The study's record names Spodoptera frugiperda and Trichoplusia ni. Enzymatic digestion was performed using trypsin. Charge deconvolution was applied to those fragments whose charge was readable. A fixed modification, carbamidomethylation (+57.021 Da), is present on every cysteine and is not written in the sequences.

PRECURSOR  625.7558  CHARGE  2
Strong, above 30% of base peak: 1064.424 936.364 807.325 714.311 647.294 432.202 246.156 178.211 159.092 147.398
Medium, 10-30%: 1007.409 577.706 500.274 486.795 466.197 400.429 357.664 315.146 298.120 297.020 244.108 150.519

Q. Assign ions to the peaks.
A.
- y3 +PCR, 432.202
- y5 +SQ, 647.294
- y6 +C, 807.325
- y7 +E, 936.364
- y8 +A, 1007.409
- y9 +G, 1064.424
- b2 +WG, 244.108
- b3 +A, 315.146
- immonium W, 159.092

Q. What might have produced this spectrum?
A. WGAECSQPCR
Assignment confidence: 0.99

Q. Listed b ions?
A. b2 and b3.